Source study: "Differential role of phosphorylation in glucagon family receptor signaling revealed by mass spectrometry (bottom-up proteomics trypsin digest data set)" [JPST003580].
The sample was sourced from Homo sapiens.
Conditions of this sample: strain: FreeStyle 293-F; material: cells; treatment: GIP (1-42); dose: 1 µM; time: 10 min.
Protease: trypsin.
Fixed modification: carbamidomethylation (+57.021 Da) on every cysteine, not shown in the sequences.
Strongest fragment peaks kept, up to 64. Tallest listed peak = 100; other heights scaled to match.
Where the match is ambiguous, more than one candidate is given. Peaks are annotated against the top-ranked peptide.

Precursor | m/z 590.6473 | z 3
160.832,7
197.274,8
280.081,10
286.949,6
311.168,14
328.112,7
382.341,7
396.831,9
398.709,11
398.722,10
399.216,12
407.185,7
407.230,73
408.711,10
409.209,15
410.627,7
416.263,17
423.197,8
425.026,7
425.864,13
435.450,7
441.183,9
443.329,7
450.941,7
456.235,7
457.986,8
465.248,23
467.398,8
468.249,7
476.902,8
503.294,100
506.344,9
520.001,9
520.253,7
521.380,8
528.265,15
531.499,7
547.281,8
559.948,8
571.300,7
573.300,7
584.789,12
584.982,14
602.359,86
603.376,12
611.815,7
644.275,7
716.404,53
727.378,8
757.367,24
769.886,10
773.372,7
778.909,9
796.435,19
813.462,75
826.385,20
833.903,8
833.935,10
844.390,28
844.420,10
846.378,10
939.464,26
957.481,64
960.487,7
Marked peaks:
y3 +QLR 416.263
y4 +S 503.294
y5 +V 602.359
y6 +N 716.404
y7 +P 813.462
y7^2 407.230
b7 757.367
b8 +S 844.390
b9 +L 957.481
b11^2 +PN 584.789
y7-17 796.435
y7-17^2 398.722
y14-17^2 769.886
b8-18 826.385
b9-18 939.464
precursor-17^3 584.982
Top hit: LTQYHGGSLPNVSQLR 0.90
Modifications: none
Calculated mass: 1768.9220 Da
Backbone bonds with an ion: 7 of 15
Stretches of unproven order: L1-G7, Q14-R16